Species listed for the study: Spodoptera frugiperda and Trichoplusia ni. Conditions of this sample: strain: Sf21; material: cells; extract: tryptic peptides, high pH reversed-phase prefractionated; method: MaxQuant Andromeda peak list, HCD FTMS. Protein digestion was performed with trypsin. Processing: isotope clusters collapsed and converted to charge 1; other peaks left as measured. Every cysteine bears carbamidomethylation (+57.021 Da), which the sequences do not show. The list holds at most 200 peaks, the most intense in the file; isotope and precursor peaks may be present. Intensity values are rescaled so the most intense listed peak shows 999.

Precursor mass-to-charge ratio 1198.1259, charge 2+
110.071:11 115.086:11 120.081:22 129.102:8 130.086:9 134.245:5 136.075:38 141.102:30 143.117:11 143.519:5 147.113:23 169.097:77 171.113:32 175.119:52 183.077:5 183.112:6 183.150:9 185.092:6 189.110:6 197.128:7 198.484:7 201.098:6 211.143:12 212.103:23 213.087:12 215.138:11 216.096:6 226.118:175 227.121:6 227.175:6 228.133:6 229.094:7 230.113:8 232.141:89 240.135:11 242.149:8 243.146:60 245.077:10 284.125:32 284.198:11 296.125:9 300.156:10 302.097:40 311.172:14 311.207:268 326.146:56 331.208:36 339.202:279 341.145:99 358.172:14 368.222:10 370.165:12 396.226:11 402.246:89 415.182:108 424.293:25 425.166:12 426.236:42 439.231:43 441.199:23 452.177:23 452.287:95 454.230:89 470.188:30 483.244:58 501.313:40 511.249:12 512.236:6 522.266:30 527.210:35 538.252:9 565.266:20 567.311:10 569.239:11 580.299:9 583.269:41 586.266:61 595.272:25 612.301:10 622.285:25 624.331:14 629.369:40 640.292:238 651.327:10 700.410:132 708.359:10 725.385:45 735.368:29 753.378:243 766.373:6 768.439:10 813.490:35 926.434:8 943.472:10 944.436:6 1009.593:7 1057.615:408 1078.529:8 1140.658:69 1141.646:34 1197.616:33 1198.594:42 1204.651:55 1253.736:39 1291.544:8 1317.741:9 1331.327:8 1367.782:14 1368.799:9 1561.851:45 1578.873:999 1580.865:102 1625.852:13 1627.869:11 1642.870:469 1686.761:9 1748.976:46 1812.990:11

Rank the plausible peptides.
IGEDPAGIPNNLM(ox)PFIAQVAVGR (prob. 99%)

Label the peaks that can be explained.
imm. F = 120.081; a2 = 143.117; b2 = 171.113; y1 = 175.119; internal PAG = 226.118; internal PAG 13C = 227.121; internal AVG = 228.133; y2 = 232.141; internal AGI = 242.149; internal DPA = 284.125; b3 = 300.156; internal GED = 302.097; internal PNN = 326.146; y3 = 331.208; internal PAGI = 339.202; internal DPAG = 341.145; y4 = 402.246; b4 = 415.182; internal IPNN = 439.231; y5 = 501.313; b5 = 512.236; b6-H2O = 565.266; b6 = 583.269; internal PNNLM(ox) = 586.266; a7 = 612.301; b7-H2O = 622.285; y6 = 629.369; b7 = 640.292; y7 = 700.410; a8 = 725.385; b8-H2O = 735.368; b8 = 753.378; y8 = 813.490; y10 = 1057.615; y11-CH4SO = 1140.658; y11 = 1204.651; y12-CH4SO = 1253.736; y12 = 1317.741; y13-CH4SO = 1367.782; y15-CH4SO = 1578.873; y15-NH3 = 1625.852; y15 = 1642.870; y17-CH4SO = 1748.976; y17 = 1812.990

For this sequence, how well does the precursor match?
m/z (calc) = 1198.1256; error = +0.3 ppm.